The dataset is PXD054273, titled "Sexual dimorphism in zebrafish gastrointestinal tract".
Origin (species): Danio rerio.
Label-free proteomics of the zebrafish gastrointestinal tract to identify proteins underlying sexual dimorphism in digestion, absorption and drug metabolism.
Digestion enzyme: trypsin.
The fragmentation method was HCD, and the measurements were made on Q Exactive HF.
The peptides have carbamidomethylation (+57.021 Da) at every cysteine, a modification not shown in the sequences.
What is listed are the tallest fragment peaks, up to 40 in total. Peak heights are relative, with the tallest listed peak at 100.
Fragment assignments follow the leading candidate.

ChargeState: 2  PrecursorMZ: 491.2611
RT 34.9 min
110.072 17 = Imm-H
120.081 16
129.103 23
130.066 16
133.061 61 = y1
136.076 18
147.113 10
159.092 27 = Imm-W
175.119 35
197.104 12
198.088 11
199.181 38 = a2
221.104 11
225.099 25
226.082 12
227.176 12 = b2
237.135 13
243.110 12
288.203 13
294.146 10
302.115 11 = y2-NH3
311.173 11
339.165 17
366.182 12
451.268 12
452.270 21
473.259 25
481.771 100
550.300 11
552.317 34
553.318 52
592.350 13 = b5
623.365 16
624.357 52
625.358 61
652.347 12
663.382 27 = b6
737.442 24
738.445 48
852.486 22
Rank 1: IIVHEAWN
Estimated confidence: strong
Also possible: -
PTMs: none | Molecular formula: C46H68N12O12 | Calculated monoisotopic mass: 980.5080 Da | Mass error: -0.3 ppm | Intensity explained: 21% | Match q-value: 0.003 | From protein: pancreatic elastase II (ela2l, Q7SZ51) | Position in protein: 105-112 | Protein's organism: Danio rerio | Precursor neutral mass: 980.508 Da